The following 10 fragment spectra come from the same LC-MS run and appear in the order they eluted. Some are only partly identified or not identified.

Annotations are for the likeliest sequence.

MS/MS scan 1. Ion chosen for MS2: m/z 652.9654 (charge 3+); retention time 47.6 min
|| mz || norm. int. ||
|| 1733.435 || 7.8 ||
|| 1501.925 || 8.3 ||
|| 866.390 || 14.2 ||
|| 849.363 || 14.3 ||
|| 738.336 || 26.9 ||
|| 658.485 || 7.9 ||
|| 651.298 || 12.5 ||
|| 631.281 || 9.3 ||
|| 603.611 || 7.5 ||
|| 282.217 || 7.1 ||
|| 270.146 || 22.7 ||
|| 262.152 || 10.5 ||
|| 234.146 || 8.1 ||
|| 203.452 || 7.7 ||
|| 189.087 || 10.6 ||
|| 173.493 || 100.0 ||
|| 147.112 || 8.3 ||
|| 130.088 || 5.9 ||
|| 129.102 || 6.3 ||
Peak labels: 129.102 is y1-H2O | 130.088 is y1-NH3 | 147.112 is y1 | 189.087 is b2 | 234.146 is y2 | 270.146 is b3-H2O | 651.298 is y6 | 738.336 is y7 | 849.363 is y8-NH3 | 866.390 is y8
Likeliest peptide: STVLTNGEAAM[Oxidation]QSSNSESK
Assignment confidence: 90%

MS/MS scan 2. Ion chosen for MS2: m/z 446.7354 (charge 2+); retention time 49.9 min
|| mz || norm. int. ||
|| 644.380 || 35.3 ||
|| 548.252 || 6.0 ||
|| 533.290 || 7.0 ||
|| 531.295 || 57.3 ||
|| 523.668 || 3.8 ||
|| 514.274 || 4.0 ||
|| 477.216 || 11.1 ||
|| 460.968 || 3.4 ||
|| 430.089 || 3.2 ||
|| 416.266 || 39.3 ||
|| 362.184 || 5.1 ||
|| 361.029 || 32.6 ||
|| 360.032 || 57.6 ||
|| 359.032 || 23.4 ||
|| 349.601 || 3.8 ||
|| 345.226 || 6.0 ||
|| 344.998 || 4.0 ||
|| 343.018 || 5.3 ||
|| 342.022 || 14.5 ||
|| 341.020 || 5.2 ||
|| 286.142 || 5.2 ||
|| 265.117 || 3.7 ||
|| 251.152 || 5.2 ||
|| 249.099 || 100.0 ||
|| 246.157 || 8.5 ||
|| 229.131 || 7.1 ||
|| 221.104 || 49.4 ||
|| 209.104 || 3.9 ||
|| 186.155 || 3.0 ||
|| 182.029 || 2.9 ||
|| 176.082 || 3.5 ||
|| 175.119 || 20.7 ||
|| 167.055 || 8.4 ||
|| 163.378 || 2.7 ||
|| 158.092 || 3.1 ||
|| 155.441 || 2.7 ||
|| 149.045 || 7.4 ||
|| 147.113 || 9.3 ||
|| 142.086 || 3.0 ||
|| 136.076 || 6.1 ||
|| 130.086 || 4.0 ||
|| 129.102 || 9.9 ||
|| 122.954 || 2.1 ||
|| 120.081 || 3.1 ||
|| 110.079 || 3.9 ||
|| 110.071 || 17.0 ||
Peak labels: 110.071 is Imm-H | 158.092 is y1-NH3 | 175.119 is y1 | 221.104 is a2 | 229.131 is y2-NH3 | 246.157 is y2 | 249.099 is b2 | 251.152 is HI internal | 286.142 is DAV internal | 345.226 is y3 | 362.184 is b3 | 416.266 is y4 | 477.216 is b4 | 514.274 is y5-NH3 | 531.295 is y5 | 548.252 is b5 | 644.380 is y6
Likeliest peptide: [Gln->pyro-Glu]-QHIDAVAR
Assignment confidence: 99%

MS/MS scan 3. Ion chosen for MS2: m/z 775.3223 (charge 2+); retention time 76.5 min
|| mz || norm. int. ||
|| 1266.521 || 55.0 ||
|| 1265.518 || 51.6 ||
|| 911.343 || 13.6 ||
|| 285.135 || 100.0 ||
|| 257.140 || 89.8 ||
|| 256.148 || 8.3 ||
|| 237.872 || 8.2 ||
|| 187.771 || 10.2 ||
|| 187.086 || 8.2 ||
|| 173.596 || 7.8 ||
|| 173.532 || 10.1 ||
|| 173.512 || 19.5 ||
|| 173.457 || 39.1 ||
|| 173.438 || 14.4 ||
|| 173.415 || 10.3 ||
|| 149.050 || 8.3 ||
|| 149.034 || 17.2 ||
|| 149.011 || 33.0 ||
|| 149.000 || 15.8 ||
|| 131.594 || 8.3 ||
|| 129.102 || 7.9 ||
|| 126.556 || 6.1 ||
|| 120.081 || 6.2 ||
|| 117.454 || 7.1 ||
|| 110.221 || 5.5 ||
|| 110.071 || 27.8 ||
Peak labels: 110.071 is Imm-H | 120.081 is Imm-F | 129.102 is y1-H2O | 257.140 is a2 | 285.135 is b2 | 911.343 is y9 | 1265.518 is y12 | 1266.521 is y12 13C
Likeliest peptide: HFPWADGTSC[Carboxymethyl]GEGK
Assignment confidence: 60%

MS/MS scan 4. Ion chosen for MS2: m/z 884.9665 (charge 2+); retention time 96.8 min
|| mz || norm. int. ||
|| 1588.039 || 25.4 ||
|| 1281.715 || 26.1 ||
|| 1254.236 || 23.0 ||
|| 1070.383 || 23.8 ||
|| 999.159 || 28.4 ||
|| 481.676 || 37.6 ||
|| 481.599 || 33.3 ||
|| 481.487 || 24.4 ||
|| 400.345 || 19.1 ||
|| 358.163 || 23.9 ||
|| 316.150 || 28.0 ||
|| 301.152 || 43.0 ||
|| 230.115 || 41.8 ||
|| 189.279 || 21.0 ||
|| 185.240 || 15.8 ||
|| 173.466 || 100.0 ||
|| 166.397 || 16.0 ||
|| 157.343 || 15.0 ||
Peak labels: 230.115 is b2 | 301.152 is b3
Likeliest peptide: TQAIVC[Carboxymethyl]QQLDLTHLK
Assignment confidence: 60%

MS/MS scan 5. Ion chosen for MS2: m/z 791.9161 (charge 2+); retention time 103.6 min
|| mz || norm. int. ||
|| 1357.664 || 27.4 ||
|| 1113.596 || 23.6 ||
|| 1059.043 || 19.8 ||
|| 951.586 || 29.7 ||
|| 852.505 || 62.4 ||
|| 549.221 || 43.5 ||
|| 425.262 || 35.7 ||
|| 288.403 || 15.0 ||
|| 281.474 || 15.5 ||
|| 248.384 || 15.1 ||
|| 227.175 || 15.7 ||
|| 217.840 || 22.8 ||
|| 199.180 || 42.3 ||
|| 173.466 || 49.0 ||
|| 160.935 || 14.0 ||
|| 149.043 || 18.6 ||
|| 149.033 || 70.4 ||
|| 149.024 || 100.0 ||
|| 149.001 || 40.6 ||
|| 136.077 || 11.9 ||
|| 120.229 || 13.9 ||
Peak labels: 199.180 is a2 | 227.175 is b2 | 425.262 is y3 | 852.505 is y7 | 951.586 is y8
Likeliest peptide: LIDEC[Carboxymethyl]VSQIVLHR
Assignment confidence: 90%

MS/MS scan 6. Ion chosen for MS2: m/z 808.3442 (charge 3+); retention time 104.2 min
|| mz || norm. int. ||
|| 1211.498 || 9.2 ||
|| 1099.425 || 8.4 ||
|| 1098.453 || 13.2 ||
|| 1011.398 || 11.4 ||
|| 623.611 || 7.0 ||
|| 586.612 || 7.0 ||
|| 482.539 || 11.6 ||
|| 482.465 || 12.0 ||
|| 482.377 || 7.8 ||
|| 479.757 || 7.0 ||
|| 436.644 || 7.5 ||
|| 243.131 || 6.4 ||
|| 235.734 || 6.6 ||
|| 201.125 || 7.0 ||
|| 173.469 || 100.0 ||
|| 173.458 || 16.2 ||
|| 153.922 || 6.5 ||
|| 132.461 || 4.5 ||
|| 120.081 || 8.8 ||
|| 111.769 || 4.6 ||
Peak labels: 120.081 is Imm-F | 201.125 is a2 | 1011.398 is y8 | 1098.453 is y9 | 1211.498 is y10
Likeliest peptide: EVFSSC[Carboxymethyl]SSEVVLSGDDEEYQR
Assignment confidence: 60%

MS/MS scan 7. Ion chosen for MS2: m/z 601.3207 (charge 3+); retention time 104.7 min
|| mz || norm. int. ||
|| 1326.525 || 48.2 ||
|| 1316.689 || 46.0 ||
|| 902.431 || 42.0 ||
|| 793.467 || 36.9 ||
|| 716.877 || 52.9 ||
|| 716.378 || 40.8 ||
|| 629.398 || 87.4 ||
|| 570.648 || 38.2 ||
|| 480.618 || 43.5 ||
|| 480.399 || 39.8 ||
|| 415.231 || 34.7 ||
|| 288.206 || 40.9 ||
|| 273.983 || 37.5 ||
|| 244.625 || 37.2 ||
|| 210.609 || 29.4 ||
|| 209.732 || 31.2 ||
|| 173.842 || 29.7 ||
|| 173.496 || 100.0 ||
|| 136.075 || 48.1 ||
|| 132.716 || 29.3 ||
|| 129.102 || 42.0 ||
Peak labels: 288.206 is y2 | 415.231 is b4 | 629.398 is y5
Likeliest peptide: KGTQC[Carboxymethyl]VEQIQELVLR
Assignment confidence: 60%

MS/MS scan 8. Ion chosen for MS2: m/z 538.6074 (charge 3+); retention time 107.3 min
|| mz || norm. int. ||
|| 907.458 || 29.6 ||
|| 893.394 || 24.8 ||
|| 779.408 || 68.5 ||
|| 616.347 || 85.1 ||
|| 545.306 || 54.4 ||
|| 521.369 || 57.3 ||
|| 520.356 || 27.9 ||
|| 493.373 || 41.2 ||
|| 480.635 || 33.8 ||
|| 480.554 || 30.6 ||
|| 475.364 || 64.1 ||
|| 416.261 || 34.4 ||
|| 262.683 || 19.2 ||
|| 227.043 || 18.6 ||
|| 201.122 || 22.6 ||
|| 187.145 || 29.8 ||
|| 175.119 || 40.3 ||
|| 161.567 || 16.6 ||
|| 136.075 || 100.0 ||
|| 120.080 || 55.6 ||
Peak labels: 120.080 is Imm-F | 136.075 is Imm-Y | 175.119 is y1 | 416.261 is y3 | 545.306 is y4 | 616.347 is y5 | 779.408 is y6 | 907.458 is y7
Likeliest peptide: IGFFNQQYAEQLR
Assignment confidence: 99%

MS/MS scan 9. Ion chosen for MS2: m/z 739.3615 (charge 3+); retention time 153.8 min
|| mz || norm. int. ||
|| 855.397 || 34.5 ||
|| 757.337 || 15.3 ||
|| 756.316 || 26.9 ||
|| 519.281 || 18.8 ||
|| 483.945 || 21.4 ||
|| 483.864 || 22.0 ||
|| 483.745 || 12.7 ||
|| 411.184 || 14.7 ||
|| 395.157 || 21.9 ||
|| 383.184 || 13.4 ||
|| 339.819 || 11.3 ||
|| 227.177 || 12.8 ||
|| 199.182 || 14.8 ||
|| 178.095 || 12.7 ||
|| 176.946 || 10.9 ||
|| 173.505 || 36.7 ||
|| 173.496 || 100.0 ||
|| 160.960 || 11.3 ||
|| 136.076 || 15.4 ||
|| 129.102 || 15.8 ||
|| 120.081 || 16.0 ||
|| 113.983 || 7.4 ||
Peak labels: 120.081 is Imm-F | 129.102 is y1-H2O | 136.076 is Imm-Y | 199.182 is a2 | 227.177 is b2 | 395.157 is y3 | 519.281 is b4 | 756.316 is y6 | 855.397 is y7
Likeliest peptide: IIEYIGEEEATLVDFVC[Carboxymethyl]SK
Assignment confidence: 90%

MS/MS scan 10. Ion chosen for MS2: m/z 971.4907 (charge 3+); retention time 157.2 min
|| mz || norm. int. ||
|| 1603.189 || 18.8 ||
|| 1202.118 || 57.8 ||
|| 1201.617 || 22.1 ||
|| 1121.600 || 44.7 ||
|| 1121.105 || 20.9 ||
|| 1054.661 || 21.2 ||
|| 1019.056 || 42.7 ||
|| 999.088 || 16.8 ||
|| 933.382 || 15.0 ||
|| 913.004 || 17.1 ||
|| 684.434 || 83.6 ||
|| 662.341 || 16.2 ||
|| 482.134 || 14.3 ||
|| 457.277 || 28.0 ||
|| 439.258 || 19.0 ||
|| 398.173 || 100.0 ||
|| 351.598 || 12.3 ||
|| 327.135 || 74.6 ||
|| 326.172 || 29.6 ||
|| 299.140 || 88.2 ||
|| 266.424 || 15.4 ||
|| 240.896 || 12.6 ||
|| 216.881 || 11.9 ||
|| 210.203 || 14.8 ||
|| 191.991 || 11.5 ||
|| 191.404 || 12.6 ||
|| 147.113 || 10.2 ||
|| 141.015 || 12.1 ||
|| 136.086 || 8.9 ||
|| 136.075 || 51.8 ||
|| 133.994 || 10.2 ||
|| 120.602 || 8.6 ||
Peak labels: 136.075 is Imm-Y | 147.113 is y1 | 299.140 is a2 | 326.172 is PLD internal | 327.135 is b2 | 398.173 is b3 | 439.258 is PLDL internal | 684.434 is y6 | 933.382 is b8 | 1019.056 is y20 2+ | 1054.661 is y10 | 1121.105 is y22 2+ | 1121.600 is y22 2+ 13C | 1201.617 is y23 2+ | 1202.118 is y23 2+ 13C
Likeliest peptide: YYALC[Carboxymethyl]GFGGVLSC[Carboxymethyl]GLTHTAVVPLDLVK
Assignment confidence: 90%

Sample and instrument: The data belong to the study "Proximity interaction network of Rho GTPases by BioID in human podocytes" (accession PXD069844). Source organism: Homo sapiens. The sample: material: immortalized podocytes, streptavidin pulldown. Digested with trypsin. Instrument of acquisition: Orbitrap Fusion.